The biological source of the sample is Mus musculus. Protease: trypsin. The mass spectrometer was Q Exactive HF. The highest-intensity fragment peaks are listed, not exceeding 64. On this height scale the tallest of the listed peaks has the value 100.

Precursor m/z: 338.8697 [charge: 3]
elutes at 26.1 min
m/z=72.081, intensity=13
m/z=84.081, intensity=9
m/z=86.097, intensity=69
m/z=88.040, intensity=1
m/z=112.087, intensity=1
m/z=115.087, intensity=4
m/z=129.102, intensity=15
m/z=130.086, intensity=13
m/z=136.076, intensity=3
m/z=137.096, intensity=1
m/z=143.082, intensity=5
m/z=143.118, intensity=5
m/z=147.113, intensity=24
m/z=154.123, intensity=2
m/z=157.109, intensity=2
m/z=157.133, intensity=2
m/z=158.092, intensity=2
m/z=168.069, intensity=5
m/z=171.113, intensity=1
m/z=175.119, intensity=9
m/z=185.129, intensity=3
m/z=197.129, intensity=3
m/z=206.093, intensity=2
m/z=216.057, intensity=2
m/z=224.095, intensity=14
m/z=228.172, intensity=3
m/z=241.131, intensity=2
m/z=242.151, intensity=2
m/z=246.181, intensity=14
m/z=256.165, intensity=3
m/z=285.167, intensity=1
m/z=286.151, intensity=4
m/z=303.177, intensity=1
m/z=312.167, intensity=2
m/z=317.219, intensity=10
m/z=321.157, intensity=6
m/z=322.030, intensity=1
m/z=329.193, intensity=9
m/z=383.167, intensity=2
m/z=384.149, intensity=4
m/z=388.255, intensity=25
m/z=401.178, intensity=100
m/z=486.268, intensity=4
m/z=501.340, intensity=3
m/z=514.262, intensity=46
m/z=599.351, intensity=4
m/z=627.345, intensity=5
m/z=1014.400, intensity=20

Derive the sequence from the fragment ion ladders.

Converting the precursor at m/z 338.8697 (3+) to neutral mass gives 1013.587 Da.

y series, C-terminal end first, starting from the mass of water plus a proton (19.018):
y1 147.113: +128.095 = K
y2 246.181: +99.068 = V
y3 317.219: +71.038 = A
y4 388.255: +71.036 = A
y5 501.340: +113.085 = L/I
Last y -> MH+ (whole peptide): 513.25 = an open gap

b series, read from the N-terminus, beginning at a proton (1.007):
b2 286.151: +285.144 = a gap (could be E + R, or V + W, in either order)
b3 401.178: +115.027 = D
b4 514.262: +113.084 = L/I
b5 627.345: +113.083 = L/I

The steps fix {285.144}DLLAAVK, where a mass stands for residues that they leave open. Any L could be I.

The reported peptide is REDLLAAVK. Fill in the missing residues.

RE accounts for the 285.144 gap (calc. 285.144).
The peptide's calculated mass is 1013.587 Da.

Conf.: secure
Matched peaks:
147.113	y1
246.181	y2
317.219	y3
388.255	y4
501.340	y5
286.151	b2
401.178	b3
514.262	b4
627.345	b5
129.102	y1-H2O
130.086	y1-NH3
228.172	y2-H2O
383.167	b3-H2O
384.149	b3-NH3
486.268	a4
599.351	a5
115.087	internal-AA-CO
143.082	internal-AA
143.118	internal-AV-CO
157.133	internal-LA-CO
171.113	internal-AV
185.129	internal-LA
242.151	internal-AAV
256.165	internal-LAA
72.081	Imm-V
84.081	Imm-K-NH3
86.097	Imm-L/I
88.040	Imm-D
112.087	Imm-R-NH3